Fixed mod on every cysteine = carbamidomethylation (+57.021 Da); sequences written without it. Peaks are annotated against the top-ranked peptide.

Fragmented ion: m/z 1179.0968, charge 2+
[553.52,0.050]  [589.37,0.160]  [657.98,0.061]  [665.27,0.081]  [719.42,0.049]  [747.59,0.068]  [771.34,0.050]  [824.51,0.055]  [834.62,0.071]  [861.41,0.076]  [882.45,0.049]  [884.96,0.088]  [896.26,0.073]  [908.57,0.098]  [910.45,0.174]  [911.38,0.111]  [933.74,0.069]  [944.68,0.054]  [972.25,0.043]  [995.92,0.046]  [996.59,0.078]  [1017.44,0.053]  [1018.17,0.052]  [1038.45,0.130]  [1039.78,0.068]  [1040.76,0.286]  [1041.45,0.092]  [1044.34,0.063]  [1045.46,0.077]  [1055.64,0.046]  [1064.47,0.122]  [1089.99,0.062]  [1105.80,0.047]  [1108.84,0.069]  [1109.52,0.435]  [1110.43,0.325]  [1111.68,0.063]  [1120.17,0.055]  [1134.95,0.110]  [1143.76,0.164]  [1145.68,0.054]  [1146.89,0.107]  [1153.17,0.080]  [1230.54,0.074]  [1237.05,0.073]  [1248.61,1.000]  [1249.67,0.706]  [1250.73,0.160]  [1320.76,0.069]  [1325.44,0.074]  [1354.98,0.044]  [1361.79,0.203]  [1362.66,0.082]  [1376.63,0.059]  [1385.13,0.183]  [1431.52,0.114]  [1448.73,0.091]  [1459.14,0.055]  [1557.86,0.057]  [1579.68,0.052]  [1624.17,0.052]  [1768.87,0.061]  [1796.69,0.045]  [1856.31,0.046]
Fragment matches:
910.45: y8
1038.45: y10
1248.61: y12
1361.79: y13
884.96: y16^2
996.59: b8
1109.52: b9
1376.63: b12
589.37: y5 or b5
911.38: y8 13C
1110.43: b9 13C
1249.67: y12 13C
1362.66: y13 13C
Putative peptide: LAM(+15.99)QEFM(+15.99)ILPIGASSFTEALR
Posterior probability: 90%
Other contenders: none found
Formula: C105H169N25O32S2
Calculated monoisotopic mass: 2356.1807 Da
Error: -0.7 ppm
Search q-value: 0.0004
From protein: phosphopyruvate hydratase (KP509_08G051400, A0A8T2UCE3)
Residues: 222-242
Neutral mass: 2356.179 Da
Stretches of unproven order: L1-E5, F6-I8, P10-I11, S14-R21

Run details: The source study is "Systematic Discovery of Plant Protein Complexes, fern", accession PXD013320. The sample analysed here came from Ceratopteris richardii. Sample conditions: run type: fraction series; material: frond extract; extract: native extract, size exclusion chromatography. The digest was prepared with trypsin. Which instrument? Orbitrap Fusion. Expect fragment mass errors of up to 0.5 m/z.